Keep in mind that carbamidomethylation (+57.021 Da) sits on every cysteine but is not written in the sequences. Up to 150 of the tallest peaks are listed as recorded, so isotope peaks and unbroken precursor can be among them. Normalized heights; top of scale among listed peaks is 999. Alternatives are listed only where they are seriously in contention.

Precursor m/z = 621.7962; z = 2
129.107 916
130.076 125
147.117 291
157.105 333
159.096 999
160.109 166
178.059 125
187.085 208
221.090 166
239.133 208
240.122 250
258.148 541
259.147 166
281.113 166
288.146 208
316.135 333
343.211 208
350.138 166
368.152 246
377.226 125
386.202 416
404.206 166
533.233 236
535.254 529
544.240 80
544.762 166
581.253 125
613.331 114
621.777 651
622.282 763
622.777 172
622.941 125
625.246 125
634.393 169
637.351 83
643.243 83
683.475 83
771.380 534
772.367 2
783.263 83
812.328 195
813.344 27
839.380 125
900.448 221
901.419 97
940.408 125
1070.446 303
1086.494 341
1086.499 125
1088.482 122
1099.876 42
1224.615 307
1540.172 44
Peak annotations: 147.117 is y1, 404.206 is y3, 771.380 is y6, 900.448 is y7, 1086.494 is y8, 157.105 is b2, 839.380 is b7, 258.148 is y2-NH3, 386.202 is y3-H2O, 535.254 is y8-NH3^2+, 129.107 is a2, 159.096 is imm(W), 259.147 is y2-NH3 isotope
Leading candidate: GVWEHTEEQK
Certainty: probable
PTMs: none; Formula: C54H79N15O19; Bond coverage: 5 of 9; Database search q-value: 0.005; Source protein: Vitellogenin-1 (A0A1Z5LIL2); Position in protein: 783-792; Organism: Ornithodoros moubata; Observed mass: 1241.578 Da; Order taken from the database: G1-V2, H5-E7, E8-Q9

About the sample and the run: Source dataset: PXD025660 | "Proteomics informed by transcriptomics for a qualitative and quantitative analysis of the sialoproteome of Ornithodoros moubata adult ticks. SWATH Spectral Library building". The sample was obtained from Ornithodoros moubata. Experimental condition: material: saliva; time: adult, newly moulted, 4 months old; treatment: pilocarpine-stimulated salivation. Proteins were cut into peptides with trypsin. These spectra were measured on TripleTOF 6600.